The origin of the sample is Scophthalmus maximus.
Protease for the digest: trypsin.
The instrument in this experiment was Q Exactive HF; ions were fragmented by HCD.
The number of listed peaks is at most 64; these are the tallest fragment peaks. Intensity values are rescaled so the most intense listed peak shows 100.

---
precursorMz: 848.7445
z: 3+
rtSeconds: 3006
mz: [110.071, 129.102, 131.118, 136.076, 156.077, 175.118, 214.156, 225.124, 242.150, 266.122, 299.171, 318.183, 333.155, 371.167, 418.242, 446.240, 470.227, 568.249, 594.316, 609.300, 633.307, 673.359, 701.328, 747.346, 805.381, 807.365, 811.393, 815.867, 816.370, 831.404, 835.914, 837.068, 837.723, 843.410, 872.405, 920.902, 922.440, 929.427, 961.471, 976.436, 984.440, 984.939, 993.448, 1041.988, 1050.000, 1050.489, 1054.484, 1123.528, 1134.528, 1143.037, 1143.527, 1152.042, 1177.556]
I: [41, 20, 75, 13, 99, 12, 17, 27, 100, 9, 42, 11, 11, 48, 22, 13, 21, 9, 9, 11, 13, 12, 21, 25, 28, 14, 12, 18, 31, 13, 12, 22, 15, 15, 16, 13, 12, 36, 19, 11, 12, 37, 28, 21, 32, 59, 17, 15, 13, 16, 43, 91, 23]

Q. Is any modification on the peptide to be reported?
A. No reportable modification.

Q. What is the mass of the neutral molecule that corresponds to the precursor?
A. Taking the proton mass 1.00728 off the m/z and then multiplying by 3 gives 2543.212 Da.

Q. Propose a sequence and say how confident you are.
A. LQGFLQNLNDSHSETLNYVSGAH [secure, 99%]

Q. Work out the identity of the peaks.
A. 156.077 y1; 371.167 y4; 470.227 y5; 633.307 y6; 747.346 y7; 961.471 y9; 1177.556 y11; 701.328 y13 2+; 815.867 y15 2+; 872.405 y16 2+; 929.427 y17 2+; 993.448 y18 2+; 1050.000 y19 2+; 1123.528 y20 2+; 1152.042 y21 2+; 242.150 b2; 299.171 b3; 446.240 b4; 843.410 y8-NH3; 920.902 y17-NH3 2+; 984.440 y18-H2O 2+; 984.939 y18-NH3 2+; 1143.037 y21-H2O 2+; 1143.527 y21-NH3 2+; 225.124 b2-NH3; 214.156 a2; 318.183 internal GFL; 333.155 internal QGF; 110.071 H immonium; 136.076 Y immonium; 816.370 y15 2+ M+1

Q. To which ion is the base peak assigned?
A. m/z: 242.150 | Ion: b2 | Description: the first 2 residues (LQ), charge 1+

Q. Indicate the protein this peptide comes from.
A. Putative nuclear GTPase SLIP-GC-like (LOC118288793, A0A2U9CWQ2), residues 500 to 522; number of other genes with the same peptide: 1.

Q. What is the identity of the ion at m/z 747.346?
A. Ion y7 is the peak at m/z 747.346: the last 7 residues (NYVSGAH), charge 1+.

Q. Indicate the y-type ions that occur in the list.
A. y1, y4, y5, y6, y7, y9, y11, y13, y15, y16, y17, y18, y19, y20 and y21.